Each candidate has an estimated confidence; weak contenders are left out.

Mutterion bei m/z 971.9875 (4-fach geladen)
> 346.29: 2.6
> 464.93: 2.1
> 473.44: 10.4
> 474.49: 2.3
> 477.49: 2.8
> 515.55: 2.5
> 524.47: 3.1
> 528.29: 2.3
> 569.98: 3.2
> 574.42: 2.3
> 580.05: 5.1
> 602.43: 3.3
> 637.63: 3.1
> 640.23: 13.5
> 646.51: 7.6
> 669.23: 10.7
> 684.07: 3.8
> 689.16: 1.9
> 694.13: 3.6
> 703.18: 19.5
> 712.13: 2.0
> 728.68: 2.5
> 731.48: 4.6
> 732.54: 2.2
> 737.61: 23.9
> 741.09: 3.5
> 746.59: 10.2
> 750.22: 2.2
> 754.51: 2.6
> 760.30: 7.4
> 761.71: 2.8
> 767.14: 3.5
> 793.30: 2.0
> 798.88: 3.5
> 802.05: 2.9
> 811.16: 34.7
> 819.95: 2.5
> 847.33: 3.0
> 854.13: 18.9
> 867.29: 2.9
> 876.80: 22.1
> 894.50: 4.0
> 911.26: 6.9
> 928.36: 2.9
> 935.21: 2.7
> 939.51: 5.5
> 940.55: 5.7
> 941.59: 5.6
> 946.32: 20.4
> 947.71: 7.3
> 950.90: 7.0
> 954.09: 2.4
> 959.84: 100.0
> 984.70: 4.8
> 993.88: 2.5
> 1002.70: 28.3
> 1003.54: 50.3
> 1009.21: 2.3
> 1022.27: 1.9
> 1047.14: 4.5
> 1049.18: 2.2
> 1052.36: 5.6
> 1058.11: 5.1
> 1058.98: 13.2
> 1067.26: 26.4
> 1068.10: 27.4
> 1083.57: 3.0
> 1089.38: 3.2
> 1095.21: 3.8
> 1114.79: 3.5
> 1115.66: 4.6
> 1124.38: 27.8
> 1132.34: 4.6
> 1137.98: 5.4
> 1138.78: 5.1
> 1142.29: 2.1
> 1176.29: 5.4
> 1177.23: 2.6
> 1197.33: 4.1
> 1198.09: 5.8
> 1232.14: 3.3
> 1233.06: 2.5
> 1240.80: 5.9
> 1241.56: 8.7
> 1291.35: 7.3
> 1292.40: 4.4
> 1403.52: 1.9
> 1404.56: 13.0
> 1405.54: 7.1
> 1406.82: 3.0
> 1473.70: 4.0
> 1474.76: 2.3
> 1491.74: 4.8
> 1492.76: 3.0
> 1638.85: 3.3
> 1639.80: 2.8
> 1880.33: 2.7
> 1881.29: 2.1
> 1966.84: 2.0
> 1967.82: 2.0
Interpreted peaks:
473.44: y2
474.49: y2 iso1
602.43: y3
703.18: b11++
731.48: y4
732.54: y4 iso1
746.59: b12++
760.30: b5
847.33: b6
854.13: y10++
876.80: b14++
894.50: y5
928.36: b7-H2O
946.32: b7
959.84: y12++
1058.98: y14-NH3++ or y14-H2O++
1067.26: y14++
1124.38: y15++
1241.56: y17++
1291.35: b10
1292.40: b10 iso1
1404.56: b11
1405.54: b11 iso1
1473.70: b12-H2O
1474.76: b12-H2O iso1
1491.74: b12
1492.76: b12 iso1
1638.85: b13
1639.80: b13 iso1
Candidates, best first:
- (tmt)-SQEGESVTEDISFLESPNPENK(tmt)DYEEPK(tmt) (prob. 0.99)
Mods: a TMT 6/10/11-plex tag on the N-terminus, a TMT 6/10/11-plex tag on K22 and a TMT 6/10/11-plex tag on K28; Formula: C160[13C]12H265N36[15N]3O62; Matched intensity: 46%; Cleavages seen: 14 of 27; Protein: Protein sel-1 homolog 1 (SEL1L, Q9UBV2); Location: 81-108; Measured neutral mass: 3883.921 Da; Order not fixed by the main ion series: S1-E5, T8-D10, E15-S16, P17-N18, P19-D23, P27-K28

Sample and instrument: This sample is of Homo sapiens origin. Proteolytic enzyme: trypsin. Which instrument and fragmentation? Orbitrap Fusion and CID. Fragments were measured at unit resolution, so match them within 0.5 m/z.